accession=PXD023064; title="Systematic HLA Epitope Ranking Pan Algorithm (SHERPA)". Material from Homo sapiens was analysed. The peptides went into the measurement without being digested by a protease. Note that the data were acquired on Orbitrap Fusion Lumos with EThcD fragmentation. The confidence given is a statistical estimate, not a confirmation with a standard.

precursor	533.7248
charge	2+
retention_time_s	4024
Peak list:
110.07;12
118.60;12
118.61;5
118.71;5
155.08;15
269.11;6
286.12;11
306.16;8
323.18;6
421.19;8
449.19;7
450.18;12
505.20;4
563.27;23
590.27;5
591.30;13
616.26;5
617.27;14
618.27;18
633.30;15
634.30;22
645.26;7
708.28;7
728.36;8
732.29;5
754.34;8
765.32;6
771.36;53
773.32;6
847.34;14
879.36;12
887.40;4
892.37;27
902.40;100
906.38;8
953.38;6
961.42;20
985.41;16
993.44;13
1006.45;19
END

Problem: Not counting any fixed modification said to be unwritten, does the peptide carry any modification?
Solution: Negative.

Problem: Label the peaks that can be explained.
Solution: 450.18 (y3 +HMY), 618.27 (y5 +PA), 505.20 (z4), 765.32 (z6 +YP), 953.38 (z8 +GM), 155.08 (b2 +PG), 286.12 (b3 +M), 449.19 (b4 +Y), 754.34 (b7 +PAH), 563.27 (c5), 634.30 (c6 +A), 771.36 (c7 +H), 902.40 (c8 +M), 633.30 (c6-H), 421.19 (a4), 269.11 (internal HM), 306.16 (internal PAH), 110.07 (imm H)

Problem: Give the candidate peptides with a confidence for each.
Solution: PGMYPAHMY
Assignment confidence: 0.99